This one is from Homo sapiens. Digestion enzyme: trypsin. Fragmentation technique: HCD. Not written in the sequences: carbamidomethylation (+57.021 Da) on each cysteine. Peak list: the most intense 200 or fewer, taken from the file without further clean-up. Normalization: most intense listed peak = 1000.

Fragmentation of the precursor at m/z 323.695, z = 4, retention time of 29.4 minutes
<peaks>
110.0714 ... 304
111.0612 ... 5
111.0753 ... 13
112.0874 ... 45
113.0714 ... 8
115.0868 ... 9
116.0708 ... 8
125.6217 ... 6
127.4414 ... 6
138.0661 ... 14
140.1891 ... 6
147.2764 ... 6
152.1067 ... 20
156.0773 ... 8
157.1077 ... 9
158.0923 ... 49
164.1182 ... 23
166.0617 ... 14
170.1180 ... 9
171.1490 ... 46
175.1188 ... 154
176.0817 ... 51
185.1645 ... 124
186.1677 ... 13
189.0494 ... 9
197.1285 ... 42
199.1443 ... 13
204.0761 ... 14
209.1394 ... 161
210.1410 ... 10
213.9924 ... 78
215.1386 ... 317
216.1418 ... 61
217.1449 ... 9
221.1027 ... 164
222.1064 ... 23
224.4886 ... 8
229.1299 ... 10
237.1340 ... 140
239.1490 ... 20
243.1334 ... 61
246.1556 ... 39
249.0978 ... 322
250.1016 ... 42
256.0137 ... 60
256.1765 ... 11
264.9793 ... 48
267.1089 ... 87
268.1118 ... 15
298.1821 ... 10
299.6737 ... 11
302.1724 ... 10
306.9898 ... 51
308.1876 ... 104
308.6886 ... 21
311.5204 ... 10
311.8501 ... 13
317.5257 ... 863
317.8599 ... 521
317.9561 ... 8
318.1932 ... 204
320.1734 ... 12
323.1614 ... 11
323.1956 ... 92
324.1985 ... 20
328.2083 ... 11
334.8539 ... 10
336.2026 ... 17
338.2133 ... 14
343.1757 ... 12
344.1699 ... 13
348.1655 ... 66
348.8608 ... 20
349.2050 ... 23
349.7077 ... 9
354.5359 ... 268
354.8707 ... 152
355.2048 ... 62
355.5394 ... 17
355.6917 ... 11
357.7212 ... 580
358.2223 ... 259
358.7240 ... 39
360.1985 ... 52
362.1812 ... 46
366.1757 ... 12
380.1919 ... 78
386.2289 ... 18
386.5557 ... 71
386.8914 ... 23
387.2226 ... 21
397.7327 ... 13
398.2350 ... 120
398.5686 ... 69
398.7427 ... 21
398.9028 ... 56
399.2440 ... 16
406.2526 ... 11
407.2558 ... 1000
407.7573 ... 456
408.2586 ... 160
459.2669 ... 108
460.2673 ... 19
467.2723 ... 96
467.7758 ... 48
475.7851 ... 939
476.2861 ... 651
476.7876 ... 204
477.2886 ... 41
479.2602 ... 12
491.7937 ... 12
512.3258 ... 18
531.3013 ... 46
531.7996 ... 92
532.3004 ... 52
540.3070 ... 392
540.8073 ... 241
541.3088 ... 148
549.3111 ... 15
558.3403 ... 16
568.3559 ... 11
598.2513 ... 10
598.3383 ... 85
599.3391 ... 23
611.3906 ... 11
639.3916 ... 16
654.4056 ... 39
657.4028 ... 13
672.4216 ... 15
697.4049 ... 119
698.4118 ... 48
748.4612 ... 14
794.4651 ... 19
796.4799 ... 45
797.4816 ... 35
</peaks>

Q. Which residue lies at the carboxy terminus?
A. Arginine, i.e. R.

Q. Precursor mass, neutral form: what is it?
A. Result 1290.751 Da; calc: (m/z − 1.00728) × 4.

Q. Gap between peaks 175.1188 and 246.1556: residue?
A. The step is 71.0368; alanine (A) has residue mass 71.0371 and matches it.

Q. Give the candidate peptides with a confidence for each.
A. VLEHVVRVNAR
Conf.: 0.99

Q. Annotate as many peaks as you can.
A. y1 = 175.1188, y2 = 246.1556, y3 = 360.1985, y4 = 459.2669, y5^2 = 308.1876, y6^2 = 357.7212, y7^2 = 407.2558, y8^2 = 475.7851, y8^3 = 317.5257, y9^2 = 540.3070, y10^3 = 398.2350, b4 = 479.2602, y1-18 = 157.1077, y1-17 = 158.0923, y2-17 = 229.1299, y3-17 = 343.1757, y5-17 = 598.3383, y5-17^2 = 299.6737, y6-17 = 697.4049, y6-17^2 = 349.2050, y7-17 = 796.4799, y7-17^2 = 398.7427, y8-17^2 = 467.2723, y9-18^2 = 531.3013, a2 = 185.1645, internal VV-28 = 171.1490, internal VV = 199.1443, internal HV-28 = 209.1394, internal LE-28 = 215.1386, internal HV = 237.1340, internal LE = 243.1334, internal EH-18 = 249.0978, internal VR = 256.1765, internal EH = 267.1089, internal HVV = 336.2026, internal EHV-18 = 348.1655, internal LEH-18 = 362.1812, internal EHV = 366.1757, internal LEH = 380.1919, Imm-H = 110.0714, Imm-R-17 = 112.0874, Imm-H isotope = 111.0753, a2 isotope = 186.1677, internal HV-28 isotope = 210.1410, internal LE-28 isotope = 216.1418, internal LE-28 2nd isotope = 217.1449, internal EH-18 isotope = 250.1016, internal EH isotope = 268.1118, y5^2 isotope = 308.6886, y8^3 isotope = 317.8599, y8^3 2nd isotope = 318.1932, y6-17^2 isotope = 349.7077, y6^2 isotope = 358.2223, y6^2 2nd isotope = 358.7240, y10^3 isotope = 398.5686, y10^3 2nd isotope = 398.9028, y7-17^2 isotope = 399.2440, y7^2 isotope = 407.7573, y7^2 2nd isotope = 408.2586, y4 isotope = 460.2673, y8-17^2 isotope = 467.7758, y8^2 isotope = 476.2861, y8^2 2nd isotope = 476.7876, y8^2 3rd isotope = 477.2886, y9^2 isotope = 540.8073, y9^2 2nd isotope = 541.3088, y5-17 isotope = 599.3391, y6-17 isotope = 698.4118, y7-17 isotope = 797.4816

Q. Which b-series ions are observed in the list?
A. b4.

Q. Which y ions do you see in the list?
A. y1, y2, y3, y4, y5, y6, y7, y8, y9 and y10.

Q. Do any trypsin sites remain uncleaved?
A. Uncut after R7; total 1.

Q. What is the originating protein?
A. Melanoma-associated antigen 4 (MAGEA4, P43358), residues 287 to 297; it is shared, with other genes numbering 1.